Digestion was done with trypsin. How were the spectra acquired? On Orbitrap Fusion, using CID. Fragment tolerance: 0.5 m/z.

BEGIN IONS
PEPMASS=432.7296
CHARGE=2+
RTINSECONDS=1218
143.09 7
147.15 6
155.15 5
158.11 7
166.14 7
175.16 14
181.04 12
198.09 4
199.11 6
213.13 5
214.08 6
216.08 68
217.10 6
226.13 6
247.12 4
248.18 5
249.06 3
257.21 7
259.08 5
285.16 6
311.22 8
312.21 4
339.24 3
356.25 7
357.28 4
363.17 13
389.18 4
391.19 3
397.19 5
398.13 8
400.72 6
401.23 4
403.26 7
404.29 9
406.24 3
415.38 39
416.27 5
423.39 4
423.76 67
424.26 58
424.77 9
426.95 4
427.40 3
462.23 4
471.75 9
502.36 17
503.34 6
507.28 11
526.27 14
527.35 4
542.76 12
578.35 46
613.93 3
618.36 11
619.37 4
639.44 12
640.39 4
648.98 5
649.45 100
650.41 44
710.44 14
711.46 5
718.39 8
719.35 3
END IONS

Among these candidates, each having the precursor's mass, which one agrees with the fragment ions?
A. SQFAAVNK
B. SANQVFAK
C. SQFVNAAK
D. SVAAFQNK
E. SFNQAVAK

The answer is C. Matches among the b and y ions: 7 for A, 4 for B, 9 for C, 4 for D and 4 for E.

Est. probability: 0.95
What each peak is: 147.15 = y1; 198.09 = b2-H2O; 199.11 = b2-NH3; 216.08 = b2; 363.17 = b3; 403.26 = y4; 423.76 = precursor-H2O^2; 462.23 = b4; 502.36 = y5; 503.34 = y5 iso1; 649.45 = y6; 650.41 = y6 iso1; 718.39 = b7; 719.35 = b7 iso1